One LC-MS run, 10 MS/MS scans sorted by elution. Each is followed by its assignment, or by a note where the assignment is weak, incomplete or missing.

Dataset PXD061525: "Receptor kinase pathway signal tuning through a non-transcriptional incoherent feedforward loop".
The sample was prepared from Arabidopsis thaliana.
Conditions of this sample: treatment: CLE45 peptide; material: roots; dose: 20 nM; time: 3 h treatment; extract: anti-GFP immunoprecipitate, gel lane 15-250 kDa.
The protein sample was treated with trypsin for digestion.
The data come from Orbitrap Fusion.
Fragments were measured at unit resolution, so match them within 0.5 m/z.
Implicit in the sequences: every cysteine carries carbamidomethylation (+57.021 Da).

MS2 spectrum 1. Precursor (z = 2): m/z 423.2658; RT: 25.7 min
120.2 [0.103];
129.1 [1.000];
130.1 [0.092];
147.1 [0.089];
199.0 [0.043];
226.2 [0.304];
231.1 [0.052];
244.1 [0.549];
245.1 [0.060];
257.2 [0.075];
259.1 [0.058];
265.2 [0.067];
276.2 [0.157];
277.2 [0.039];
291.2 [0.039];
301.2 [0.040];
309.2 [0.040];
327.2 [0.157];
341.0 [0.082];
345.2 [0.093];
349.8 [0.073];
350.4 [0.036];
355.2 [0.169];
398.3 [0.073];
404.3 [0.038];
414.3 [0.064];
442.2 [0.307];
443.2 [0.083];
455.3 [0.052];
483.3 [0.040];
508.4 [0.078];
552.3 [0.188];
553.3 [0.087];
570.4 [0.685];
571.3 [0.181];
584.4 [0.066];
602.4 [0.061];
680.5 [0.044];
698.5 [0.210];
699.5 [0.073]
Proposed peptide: FKKPTPK (high, 95%)
Modifications: none
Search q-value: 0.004
What each peak is:
129.1  y1-H2O
147.1  y1
226.2  y2-H2O
244.1  y2
259.1  b2-NH3
276.2  b2
327.2  y3-H2O
345.2  y3
349.8  y6²⁺
404.3  b3
414.3  p-H2O²⁺
442.2  y4
443.2  y4 isotope
483.3  b4-H2O
552.3  y5-H2O
570.4  y5
571.3  y5 isotope
584.4  b5-H2O
602.4  b5
680.5  y6-H2O
698.5  y6
699.5  b6

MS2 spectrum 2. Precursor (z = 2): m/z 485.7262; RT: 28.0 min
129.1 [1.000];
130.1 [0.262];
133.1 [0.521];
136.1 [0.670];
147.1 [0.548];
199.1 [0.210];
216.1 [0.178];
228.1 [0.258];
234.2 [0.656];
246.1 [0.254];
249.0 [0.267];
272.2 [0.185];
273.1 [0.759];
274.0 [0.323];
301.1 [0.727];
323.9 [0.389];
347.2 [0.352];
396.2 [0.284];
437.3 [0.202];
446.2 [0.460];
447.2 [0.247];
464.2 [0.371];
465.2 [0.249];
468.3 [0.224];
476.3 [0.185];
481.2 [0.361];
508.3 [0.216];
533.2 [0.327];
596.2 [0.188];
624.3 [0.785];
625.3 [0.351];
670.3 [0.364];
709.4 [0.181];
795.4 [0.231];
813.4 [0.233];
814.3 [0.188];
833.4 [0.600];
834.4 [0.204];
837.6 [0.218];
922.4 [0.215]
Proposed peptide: HYYCISK (high, 95%)
Modifications: only the fixed ones
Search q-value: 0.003
What each peak is:
129.1  y1-H2O
136.1  imm(Y)
147.1  y1
216.1  y2-H2O
234.2  y2
273.1  a2
301.1  b2
347.2  y3
446.2  b3-H2O
464.2  b3
596.2  a4
624.3  b4
625.3  b4 isotope
670.3  y5
709.4  a5
833.4  y6
834.4  y6 isotope

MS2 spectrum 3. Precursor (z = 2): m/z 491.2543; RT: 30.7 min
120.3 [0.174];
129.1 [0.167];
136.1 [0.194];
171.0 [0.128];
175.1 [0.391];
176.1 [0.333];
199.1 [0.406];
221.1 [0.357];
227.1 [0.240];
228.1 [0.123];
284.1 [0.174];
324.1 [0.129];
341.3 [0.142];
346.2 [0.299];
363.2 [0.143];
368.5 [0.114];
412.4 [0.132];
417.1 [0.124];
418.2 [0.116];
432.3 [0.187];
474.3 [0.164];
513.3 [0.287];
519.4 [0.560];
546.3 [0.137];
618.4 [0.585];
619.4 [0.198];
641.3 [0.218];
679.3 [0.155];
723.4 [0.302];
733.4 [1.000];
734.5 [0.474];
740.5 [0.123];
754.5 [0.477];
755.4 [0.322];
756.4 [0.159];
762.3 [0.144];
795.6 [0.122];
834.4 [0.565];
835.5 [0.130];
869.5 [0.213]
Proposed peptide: FTDVSGTVR (very high, 98%)
Modifications: none
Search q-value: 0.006
What each peak is:
175.1  y1
221.1  a2
346.2  b3-H2O
432.3  y4
519.4  y5
618.4  y6
619.4  y6 isotope
733.4  y7
734.5  y7 isotope
834.4  y8
835.5  y8 isotope

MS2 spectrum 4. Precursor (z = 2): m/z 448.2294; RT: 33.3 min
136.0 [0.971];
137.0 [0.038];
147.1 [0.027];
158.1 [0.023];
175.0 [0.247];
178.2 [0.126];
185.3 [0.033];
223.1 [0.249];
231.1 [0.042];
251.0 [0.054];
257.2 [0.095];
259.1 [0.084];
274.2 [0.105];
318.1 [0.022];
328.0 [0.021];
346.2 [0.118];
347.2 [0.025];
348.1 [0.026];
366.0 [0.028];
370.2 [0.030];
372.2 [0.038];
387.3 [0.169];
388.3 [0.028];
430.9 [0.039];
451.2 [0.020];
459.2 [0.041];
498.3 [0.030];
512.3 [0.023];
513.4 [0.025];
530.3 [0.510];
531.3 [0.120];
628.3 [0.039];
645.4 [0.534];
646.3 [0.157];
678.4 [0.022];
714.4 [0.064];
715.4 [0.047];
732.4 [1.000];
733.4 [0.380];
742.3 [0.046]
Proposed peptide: none found

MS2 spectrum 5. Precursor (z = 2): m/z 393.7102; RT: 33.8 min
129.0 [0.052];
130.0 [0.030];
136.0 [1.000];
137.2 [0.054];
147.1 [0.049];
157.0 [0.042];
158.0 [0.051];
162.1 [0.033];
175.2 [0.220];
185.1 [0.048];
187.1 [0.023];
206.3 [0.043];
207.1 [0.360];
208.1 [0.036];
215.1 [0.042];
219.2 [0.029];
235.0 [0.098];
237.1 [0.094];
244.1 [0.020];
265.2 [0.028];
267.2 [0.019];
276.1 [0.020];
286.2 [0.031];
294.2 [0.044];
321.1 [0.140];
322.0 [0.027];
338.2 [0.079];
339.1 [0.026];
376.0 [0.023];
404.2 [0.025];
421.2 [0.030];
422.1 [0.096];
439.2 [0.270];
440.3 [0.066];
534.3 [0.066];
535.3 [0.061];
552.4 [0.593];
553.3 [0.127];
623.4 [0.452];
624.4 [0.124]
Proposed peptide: not identified

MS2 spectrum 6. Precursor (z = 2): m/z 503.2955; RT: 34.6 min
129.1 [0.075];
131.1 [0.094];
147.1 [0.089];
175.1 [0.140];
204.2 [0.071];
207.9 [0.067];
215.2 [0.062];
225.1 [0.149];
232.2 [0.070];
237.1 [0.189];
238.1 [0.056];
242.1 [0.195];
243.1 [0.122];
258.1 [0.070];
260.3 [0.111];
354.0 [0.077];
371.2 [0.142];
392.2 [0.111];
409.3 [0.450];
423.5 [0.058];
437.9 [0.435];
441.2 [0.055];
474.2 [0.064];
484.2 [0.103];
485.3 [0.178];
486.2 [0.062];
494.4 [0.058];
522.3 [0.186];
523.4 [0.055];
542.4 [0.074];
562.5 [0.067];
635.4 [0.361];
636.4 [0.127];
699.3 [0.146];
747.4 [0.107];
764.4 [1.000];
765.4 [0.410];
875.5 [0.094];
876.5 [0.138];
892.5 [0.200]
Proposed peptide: IQEILPHR (high, 95%)
Modifications: none
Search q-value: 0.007
What each peak is:
175.1  y1
225.1  b2-NH3
242.1  b2
354.0  b3-NH3
371.2  b3
392.2  y3-NH3
409.3  y3
437.9  y7-H2O²⁺
484.2  b4
494.4  p-H2O²⁺
522.3  y4
523.4  y4 isotope
635.4  y5
636.4  y5 isotope
747.4  y6-NH3
764.4  y6
765.4  y6 isotope
875.5  y7-NH3
892.5  y7

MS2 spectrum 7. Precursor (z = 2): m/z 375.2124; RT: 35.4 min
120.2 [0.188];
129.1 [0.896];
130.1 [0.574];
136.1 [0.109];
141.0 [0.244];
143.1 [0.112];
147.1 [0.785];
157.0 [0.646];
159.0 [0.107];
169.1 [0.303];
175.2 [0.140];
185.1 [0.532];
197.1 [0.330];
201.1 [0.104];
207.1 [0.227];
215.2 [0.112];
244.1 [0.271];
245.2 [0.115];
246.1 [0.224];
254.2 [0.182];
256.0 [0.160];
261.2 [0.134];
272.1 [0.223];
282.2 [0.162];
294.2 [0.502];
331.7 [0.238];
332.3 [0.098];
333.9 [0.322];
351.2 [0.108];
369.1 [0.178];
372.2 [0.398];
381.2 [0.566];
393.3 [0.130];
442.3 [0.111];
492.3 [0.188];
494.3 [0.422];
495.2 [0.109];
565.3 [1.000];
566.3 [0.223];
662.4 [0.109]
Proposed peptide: SPALSFK (high, 95%)
Modifications: none
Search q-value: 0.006
What each peak is:
129.1  y1-H2O
147.1  y1
157.0  a2
185.1  b2
256.0  b3
294.2  y2
331.7  y6²⁺
351.2  b4-H2O
369.1  b4
381.2  y3
494.3  y4
495.2  y4 isotope
565.3  y5
566.3  y5 isotope
662.4  y6

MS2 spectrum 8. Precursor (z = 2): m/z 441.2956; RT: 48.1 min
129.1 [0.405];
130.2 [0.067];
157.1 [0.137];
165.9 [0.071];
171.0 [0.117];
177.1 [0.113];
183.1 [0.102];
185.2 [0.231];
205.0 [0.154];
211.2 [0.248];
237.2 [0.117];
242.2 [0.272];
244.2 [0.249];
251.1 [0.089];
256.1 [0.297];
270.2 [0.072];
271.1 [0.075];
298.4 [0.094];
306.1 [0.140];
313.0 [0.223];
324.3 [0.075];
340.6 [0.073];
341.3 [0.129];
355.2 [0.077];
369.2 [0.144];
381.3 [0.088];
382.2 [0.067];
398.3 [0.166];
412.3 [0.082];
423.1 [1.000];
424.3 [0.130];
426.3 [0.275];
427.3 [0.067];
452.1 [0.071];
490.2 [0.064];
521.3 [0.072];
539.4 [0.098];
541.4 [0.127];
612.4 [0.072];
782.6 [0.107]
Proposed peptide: VGLALALKP (very low, 30%); else VGIALALKP (very low, 30%)
The I/L forms fit the peaks equally well.
What each peak is (top candidate):
129.1  a2
157.1  b2
242.2  a3
244.2  y2
270.2  b3
271.1  y5²⁺
341.3  b4
541.4  y5
612.4  y6
782.6  y8

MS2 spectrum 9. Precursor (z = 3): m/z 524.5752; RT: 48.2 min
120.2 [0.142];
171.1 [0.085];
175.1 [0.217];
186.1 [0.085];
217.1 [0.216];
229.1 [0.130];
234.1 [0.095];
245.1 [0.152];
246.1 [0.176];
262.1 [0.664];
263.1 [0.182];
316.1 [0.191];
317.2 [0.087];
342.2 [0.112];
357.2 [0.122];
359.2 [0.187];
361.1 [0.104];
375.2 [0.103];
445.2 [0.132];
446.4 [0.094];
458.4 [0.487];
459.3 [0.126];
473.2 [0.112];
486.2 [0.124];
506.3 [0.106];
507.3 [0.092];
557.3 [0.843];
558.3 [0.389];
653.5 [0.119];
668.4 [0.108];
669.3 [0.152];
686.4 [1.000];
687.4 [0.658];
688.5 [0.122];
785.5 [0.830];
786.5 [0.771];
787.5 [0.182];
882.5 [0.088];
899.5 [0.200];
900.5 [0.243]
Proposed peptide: GNREVDDNEPEAAR (moderate, 70%); else M[Oxidation]FVLDEADEMLSR (very low, 10%)
Another sequence also explains some of the peaks.
What each peak is (top candidate):
175.1  y1
229.1  b4²⁺ or y2-NH3
246.1  y2
882.5  b8-H2O
900.5  b8

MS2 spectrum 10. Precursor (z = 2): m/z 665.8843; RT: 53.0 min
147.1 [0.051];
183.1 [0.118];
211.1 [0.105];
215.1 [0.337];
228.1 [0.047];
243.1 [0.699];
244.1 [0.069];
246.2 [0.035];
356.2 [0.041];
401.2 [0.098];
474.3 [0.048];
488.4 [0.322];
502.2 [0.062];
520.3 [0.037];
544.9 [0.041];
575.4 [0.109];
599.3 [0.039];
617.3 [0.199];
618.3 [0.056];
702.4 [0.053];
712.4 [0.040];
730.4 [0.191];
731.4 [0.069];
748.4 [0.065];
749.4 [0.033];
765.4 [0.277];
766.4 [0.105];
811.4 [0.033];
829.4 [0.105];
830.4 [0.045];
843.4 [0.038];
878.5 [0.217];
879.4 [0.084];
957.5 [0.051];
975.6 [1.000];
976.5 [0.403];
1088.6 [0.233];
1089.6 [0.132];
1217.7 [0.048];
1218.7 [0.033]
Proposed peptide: TLKEELENVKK (moderate, 80%)
What each peak is:
147.1  y1
215.1  b2
356.2  y3-H2O
488.4  y4
599.3  y5-H2O
617.3  y5
618.3  y5 isotope
712.4  y6-H2O
730.4  y6
731.4  y6 isotope
843.4  b7
957.5  b8